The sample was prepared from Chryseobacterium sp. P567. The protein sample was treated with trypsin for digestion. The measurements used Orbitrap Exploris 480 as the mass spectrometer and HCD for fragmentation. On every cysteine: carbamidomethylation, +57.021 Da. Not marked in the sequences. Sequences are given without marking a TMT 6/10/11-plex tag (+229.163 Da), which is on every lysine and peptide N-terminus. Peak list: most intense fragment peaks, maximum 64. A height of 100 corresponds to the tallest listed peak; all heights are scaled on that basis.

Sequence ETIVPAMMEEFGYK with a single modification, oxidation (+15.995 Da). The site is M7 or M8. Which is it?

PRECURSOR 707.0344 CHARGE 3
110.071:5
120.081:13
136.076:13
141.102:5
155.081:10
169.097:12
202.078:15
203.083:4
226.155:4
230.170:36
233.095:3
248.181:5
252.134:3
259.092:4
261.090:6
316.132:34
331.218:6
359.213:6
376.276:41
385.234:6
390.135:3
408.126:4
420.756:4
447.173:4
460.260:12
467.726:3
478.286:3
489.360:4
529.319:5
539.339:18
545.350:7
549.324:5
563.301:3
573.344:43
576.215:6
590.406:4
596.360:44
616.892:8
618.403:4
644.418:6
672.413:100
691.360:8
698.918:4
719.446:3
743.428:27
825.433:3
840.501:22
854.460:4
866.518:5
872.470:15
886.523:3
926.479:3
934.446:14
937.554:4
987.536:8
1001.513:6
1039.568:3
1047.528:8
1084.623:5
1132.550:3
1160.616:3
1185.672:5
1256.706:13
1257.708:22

Result: site M7, ETIVPAM[Oxidation]MEEFGYK. The signal assigned to b7 at 987.536 and y7 at 1132.550 is compatible with M7 and not with M8.

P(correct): 98%
Identified fragments:
m/z 120.08: immonium F
m/z 136.08: immonium Y
m/z 141.10: int PA-CO
m/z 169.10: int PA
m/z 230.17: whole tag
m/z 233.10: int ME-CO
m/z 259.09: int EE
m/z 261.09: int ME
m/z 316.13: int PAM[Oxidation]
m/z 331.22: a1
m/z 359.21: b1
m/z 376.28: y1
m/z 390.14: int MEE
m/z 408.13: int M[Oxidation]ME
m/z 447.17: int PAM[Oxidation]M
m/z 460.26: b2
m/z 539.34: y2
m/z 545.35: a3
m/z 573.34: b3
m/z 576.22: int PAM[Oxidation]ME
m/z 596.36: y3
m/z 644.42: a4
m/z 672.41: b4
m/z 743.43: y4
m/z 840.50: b6
m/z 854.46: y5-H2O
m/z 872.47: y5
m/z 987.54: b7
m/z 1001.51: y6
m/z 1132.55: y7